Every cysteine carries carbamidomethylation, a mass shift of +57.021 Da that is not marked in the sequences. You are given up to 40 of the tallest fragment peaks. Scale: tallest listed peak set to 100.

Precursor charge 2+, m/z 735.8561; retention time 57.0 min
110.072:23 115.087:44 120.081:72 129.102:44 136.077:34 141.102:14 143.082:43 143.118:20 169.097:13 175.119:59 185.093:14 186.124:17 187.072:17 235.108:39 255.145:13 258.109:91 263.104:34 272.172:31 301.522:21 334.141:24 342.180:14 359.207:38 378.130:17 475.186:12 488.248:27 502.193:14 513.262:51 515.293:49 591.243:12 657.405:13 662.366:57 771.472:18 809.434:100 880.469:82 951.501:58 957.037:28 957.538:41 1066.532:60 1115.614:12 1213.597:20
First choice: AADFDAAFFGVSPR
How sure: very strong
Other possibilities: none close
Modifications: none
Chemical formula: C68H95N17O20
Monoisotopic mass: 1469.6939 Da
From protein: Polyketide synthase (C4TAR0)
Location: 26-39
Taxon: Streptomyces peucetius
Observed mass: 1469.698 Da
Residues whose order the peaks leave open: G10-V11
Fragment ions:
175.119: y1+
272.172: y2+
359.207: y3+
515.293: y5+
662.366: y6+
809.434: y7+
880.469: y8+
951.501: y9+
1066.532: y10+
1213.597: y11+
143.082: b2+
258.109: b3+
591.243: b6+
255.145: y2-NH3+
342.180: y3-NH3+
502.193: b5-H2O+
115.087: a2+
185.093: int. SP
187.072: int. AD
235.108: int. DF-CO
263.104: int. DF
334.141: int. ADF
378.130: int. DFD
120.081: immonium F

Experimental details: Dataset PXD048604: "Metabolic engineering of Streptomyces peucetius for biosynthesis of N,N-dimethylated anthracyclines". In terms of species, the sample is from Streptomyces peucetius subsp. caesius. Cleavage enzyme: trypsin. The fragmentation method was HCD, and the measurements were made on Q Exactive HF.